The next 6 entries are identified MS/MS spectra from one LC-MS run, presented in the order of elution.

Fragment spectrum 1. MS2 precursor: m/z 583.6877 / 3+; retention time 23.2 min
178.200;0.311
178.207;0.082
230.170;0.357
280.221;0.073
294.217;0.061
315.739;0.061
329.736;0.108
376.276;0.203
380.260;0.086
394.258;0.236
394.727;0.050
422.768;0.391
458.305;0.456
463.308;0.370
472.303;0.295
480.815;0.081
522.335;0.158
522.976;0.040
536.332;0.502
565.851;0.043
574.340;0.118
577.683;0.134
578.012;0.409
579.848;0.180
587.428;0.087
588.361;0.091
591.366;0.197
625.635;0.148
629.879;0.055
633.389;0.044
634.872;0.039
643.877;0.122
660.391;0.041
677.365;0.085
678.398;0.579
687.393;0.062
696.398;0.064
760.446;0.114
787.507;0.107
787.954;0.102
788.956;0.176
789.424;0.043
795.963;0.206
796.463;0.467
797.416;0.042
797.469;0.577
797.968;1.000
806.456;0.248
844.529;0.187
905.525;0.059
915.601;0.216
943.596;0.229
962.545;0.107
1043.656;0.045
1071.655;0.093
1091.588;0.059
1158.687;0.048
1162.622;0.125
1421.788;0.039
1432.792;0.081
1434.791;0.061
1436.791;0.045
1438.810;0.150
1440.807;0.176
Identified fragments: y1 +K[TMT6plex] at 376.276, y2 +S at 463.308, y3 +Q at 591.366, y4 +S at 678.398, y5 +Q at 806.456, y6 +V at 905.525, y7 +G at 962.545, y8 +E at 1091.588, y9 +A at 1162.622, b1 +[TMT6plex]-K[TMT6plex] at 587.428, b1++ at 294.217, b2++ +A at 329.736, b3 +E at 787.507, b3++ at 394.258, b4 +G at 844.529, b4++ at 422.768, b5 +V at 943.596, b5++ at 472.303, b6 +Q at 1071.655, b6++ at 536.332, b7 +S at 1158.687, b7++ at 579.848, b8++ +Q at 643.877, b9++ +S at 687.393, y3-NH3 at 574.340, y4-H2O at 660.391, y5-NH3 at 789.424, y5-H2O++ at 394.727, b8-H2O++ at 634.872, a5 at 915.601, a6 at 1043.656, parent-H2O+++ at 577.683, parent-NH3+++ at 578.012, whole tag at 230.170
Interpretation: [TMT6plex]-K[TMT6plex]AEGVQSQSK[TMT6plex] [secure]
Modified residues: a TMT 6/10/11-plex tag on the N-terminus, a TMT 6/10/11-plex tag on K1 and a TMT 6/10/11-plex tag on K10 | Error: +0.7 ppm | Protein: Ribosome-binding protein 1 (Rrbp1, Q99PL5) | Taxon: Mus musculus

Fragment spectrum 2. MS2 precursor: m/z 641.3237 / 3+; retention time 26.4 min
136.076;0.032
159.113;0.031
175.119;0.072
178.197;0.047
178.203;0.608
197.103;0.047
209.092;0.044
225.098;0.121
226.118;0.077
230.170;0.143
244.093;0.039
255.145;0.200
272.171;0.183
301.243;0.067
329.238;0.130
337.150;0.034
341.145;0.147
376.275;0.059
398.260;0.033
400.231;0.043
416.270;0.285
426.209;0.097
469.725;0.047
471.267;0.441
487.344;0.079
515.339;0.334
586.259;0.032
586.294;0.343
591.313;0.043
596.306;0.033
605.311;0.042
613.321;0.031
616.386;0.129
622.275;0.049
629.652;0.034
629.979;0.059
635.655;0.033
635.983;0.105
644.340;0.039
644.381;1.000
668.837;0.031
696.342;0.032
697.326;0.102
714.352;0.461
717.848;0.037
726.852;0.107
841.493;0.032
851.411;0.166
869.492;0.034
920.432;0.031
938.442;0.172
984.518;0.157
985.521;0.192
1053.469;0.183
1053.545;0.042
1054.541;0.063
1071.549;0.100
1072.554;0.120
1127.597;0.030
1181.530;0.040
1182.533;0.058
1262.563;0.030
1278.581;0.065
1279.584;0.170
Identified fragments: y1 +R at 175.119, y2 +P at 272.171, y3 +Q at 400.231, y4 +A at 471.267, y5 +D at 586.294, y6 +Q at 714.352, y7 +H at 851.411, y7++ at 426.209, y8 +S at 938.442, y8++ at 469.725, y9 +D at 1053.469, y10 +Q at 1181.530, y11 +P at 1278.581, b1 +[TMT6plex]-V at 329.238, b2 +S at 416.270, b3 +V at 515.339, b4 +E at 644.381, b6 +PQ at 869.492, b7 +D at 984.518, b8 +S at 1071.549, b10++ +HQ at 668.837, y2-NH3 at 255.145, y6-H2O at 696.342, y6-NH3 at 697.326, y8-H2O at 920.432, b2-H2O at 398.260, b8-H2O at 1053.545, a1 at 301.243, a3 at 487.344, a4 at 616.386, a6 at 841.493, int. SH-CO at 197.103, int. SH at 225.098, int. PQ at 226.118, int. QD at 244.093, int. PQD at 341.145, whole tag at 230.170, b7 iso1 at 985.521, b8 iso1 at 1072.554, y10 iso1 at 1182.533
Interpretation: [TMT6plex]-VSVEPQDSHQDAQPR [secure]
Modified residues: a TMT 6/10/11-plex tag on the N-terminus | Error: +0.0 ppm | Protein: Solute carrier organic anion transporter family member 2B1 (Slco2b1, Q8BXB6) | Taxon: Mus musculus

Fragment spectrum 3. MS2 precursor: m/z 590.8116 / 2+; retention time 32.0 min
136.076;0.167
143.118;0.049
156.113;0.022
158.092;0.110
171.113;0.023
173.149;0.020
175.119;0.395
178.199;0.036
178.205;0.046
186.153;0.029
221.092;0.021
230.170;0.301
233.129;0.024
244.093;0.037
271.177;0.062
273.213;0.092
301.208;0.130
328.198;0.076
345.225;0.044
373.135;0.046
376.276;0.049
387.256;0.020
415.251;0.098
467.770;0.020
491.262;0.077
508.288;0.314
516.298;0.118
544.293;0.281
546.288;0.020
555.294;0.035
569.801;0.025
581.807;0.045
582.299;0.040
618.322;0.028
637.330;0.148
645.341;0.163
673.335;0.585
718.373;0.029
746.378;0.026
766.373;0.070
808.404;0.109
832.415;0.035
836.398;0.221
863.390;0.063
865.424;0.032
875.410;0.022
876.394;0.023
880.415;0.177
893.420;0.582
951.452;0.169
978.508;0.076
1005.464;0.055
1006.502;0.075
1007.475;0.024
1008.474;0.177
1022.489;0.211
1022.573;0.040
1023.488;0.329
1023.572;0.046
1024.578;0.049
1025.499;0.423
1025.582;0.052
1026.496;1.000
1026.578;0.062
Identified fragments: y1 +R at 175.119, y3 +GL at 345.225, y4 +Y at 508.288, y5 +E at 637.330, y6 +E at 766.373, y7 +N at 880.415, b1 +[TMT6plex]-A at 301.208, b2 +N at 415.251, b3 +E at 544.293, b4 +E at 673.335, b5 +Y at 836.398, b6 +G at 893.420, b7 +L at 1006.502, y1-NH3 at 158.092, y2-NH3 at 271.177, y3-NH3 at 328.198, y4-NH3 at 491.262, y7-NH3 at 863.390, b6-H2O at 875.410, b6-NH3 at 876.394, a1 at 273.213, a2 at 387.256, a3 at 516.298, a4 at 645.341, a5 at 808.404, a6 at 865.424, a7 at 978.508, parent-H2O++ at 581.807, parent-NH3++ at 582.299, int. GL-CO at 143.118, int. GL at 171.113, int. YG at 221.092, int. NE at 244.093, int. NEE at 373.135, Y immonium at 136.076, whole tag at 230.170
Interpretation: [TMT6plex]-ANEEYGLR [secure]
Modified residues: a TMT 6/10/11-plex tag on the N-terminus | Error: -0.0 ppm | Protein: Tight junction protein 2 (Tjp2, Q9Z0U1) | Taxon: Mus musculus

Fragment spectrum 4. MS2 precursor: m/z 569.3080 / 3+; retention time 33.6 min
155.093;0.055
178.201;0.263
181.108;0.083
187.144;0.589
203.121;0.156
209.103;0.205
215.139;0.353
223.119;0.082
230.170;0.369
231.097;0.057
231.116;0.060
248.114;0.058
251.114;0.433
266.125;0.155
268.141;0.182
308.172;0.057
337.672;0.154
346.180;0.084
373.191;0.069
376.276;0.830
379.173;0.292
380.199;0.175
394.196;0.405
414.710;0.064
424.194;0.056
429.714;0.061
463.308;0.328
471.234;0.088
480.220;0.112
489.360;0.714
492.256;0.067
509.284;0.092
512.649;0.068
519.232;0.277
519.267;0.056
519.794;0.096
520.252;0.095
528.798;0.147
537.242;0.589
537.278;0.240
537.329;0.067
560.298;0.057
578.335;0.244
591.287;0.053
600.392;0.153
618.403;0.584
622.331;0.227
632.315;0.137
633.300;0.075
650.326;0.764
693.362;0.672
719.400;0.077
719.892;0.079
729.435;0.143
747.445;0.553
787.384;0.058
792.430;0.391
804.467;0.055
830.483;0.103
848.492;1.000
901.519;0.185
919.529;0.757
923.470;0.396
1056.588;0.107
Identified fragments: y1 +K[TMT6plex] at 376.276, y2 +L at 489.360, y3 +E at 618.403, y4 +E at 747.445, y5 +T at 848.492, y6 +A at 919.529, y7 +H at 1056.588, y7++ at 528.798, b2 +[Acetyl]-AH at 251.114, b3 +Q at 379.173, b4 +T at 480.220, b5 +G at 537.242, b6 +I at 650.326, b7 +H at 787.384, b7++ at 394.196, b8++ +A at 429.714, y3-H2O at 600.392, y4-H2O at 729.435, y5-H2O at 830.483, y6-H2O at 901.519, y7-H2O++ at 519.794, y11-H2O++ at 719.400, y11-NH3++ at 719.892, b5-H2O at 519.232, b6-H2O at 632.315, b6-NH3 at 633.300, b9-H2O++ at 471.234, a2 at 223.119, a6 at 622.331, int. HA-CO at 181.108, int. HA at 209.103, int. TE at 231.097, int. HQ at 266.125, int. GIH at 308.172, int. HQTG at 424.194, whole tag at 230.170
Interpretation: [Acetyl]-AHQTGIHATEELK[TMT6plex] [secure]
Modified residues: acetylation on the N-terminus and a TMT 6/10/11-plex tag on K13 | Error: +1.4 ppm | Protein: Twinfilin-2 (Twf2, Q9Z0P5) | Taxon: Mus musculus

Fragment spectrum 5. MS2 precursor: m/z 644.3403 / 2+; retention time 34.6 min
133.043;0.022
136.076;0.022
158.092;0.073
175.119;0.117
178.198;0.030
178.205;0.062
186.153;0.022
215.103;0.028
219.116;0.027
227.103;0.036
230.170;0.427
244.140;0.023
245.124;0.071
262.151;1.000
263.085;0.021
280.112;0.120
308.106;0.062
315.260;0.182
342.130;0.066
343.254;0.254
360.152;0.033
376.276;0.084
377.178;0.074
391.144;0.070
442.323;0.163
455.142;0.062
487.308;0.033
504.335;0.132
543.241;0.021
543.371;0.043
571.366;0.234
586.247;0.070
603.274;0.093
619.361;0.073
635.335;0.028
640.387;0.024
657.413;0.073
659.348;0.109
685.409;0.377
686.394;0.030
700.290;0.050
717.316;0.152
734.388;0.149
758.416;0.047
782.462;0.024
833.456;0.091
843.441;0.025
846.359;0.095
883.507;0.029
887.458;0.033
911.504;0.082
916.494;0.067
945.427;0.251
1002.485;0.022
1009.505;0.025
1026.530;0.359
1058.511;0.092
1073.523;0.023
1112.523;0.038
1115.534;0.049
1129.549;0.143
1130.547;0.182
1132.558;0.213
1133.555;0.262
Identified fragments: y1 +R at 175.119, y2 +S at 262.151, y3 +D at 377.178, y5 +PE at 603.274, y6 +N at 717.316, y7 +E at 846.359, y8 +V at 945.427, b1 +[TMT6plex]-I at 343.254, b2 +V at 442.323, b3 +E at 571.366, b4 +N at 685.409, b5 +P at 782.462, b6 +E at 911.504, b7 +D at 1026.530, y1-NH3 at 158.092, y2-H2O at 244.140, y2-NH3 at 245.124, y3-NH3 at 360.152, y5-NH3 at 586.247, y6-NH3 at 700.290, b7-NH3 at 1009.505, a1 at 315.260, a3 at 543.371, a4 at 657.413, a6 at 883.507, parent-H2O++ at 635.335, int. PE at 227.103, int. PED at 342.130, whole tag at 230.170
Interpretation: [TMT6plex]-IVENPEDSR [secure]
Modified residues: a TMT 6/10/11-plex tag on the N-terminus | Error: -0.7 ppm | Protein: Small ribosomal subunit protein uS15m (Mrps15, Q9DC71) | Taxon: Mus musculus

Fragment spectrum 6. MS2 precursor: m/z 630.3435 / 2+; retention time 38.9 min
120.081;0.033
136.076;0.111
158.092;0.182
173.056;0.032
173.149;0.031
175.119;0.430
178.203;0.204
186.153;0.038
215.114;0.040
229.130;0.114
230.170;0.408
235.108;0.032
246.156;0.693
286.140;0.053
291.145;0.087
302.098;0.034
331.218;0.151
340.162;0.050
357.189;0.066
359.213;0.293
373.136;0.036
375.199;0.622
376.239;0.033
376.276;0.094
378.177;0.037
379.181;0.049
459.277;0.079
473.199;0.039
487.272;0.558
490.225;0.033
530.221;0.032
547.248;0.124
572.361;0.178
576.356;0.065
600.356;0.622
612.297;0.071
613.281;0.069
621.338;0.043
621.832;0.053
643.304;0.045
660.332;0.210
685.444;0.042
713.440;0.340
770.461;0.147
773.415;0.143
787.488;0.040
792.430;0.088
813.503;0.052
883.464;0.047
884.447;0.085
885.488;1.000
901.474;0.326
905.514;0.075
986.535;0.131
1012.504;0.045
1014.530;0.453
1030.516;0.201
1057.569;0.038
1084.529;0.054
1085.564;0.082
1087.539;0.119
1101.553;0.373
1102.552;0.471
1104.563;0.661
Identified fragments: y1 +R at 175.119, y2 +A at 246.156, y3 +E at 375.199, y4 +D at 490.225, y5 +G at 547.248, y6 +L at 660.332, y7 +I at 773.415, y8 +Q at 901.474, b1 +[TMT6plex]-E at 359.213, b2 +Q at 487.272, b3 +I at 600.356, b4 +L at 713.440, b5 +G at 770.461, b6 +D at 885.488, b7 +E at 1014.530, b8 +A at 1085.564, y1-NH3 at 158.092, y2-NH3 at 229.130, y3-H2O at 357.189, y4-NH3 at 473.199, y5-NH3 at 530.221, y6-NH3 at 643.304, y8-H2O at 883.464, y8-NH3 at 884.447, a1 at 331.218, a2 at 459.277, a3 at 572.361, a4 at 685.444, a7 at 986.535, a8 at 1057.569, parent-H2O++ at 621.338, parent-NH3++ at 621.832, int. GD at 173.056, int. LGD at 286.140, int. GDE at 302.098, int. GDEA at 373.136, whole tag at 230.170
Interpretation: [TMT6plex]-EQILGDEAR [secure]
Modified residues: a TMT 6/10/11-plex tag on the N-terminus | Error: +0.3 ppm | Protein: Mannosyl-oligosaccharide glucosidase (Mogs, Q80UM7) | Taxon: Mus musculus

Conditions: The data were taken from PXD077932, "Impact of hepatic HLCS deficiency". The sample derives from Mus musculus. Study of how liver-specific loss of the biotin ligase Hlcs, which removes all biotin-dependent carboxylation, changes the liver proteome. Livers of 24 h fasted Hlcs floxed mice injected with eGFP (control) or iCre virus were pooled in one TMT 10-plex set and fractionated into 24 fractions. Sample conditions: run type: fraction series; material: liver; genotype: Hlcs floxed; time: 24 h fasted; tmt mix: eGFP-injected control and iCre-injected Hlcs liver knockout; fraction: 7. Cleavage enzyme: trypsin. The peptide ions were fragmented by HCD; the mass spectrometer was Orbitrap Fusion Lumos.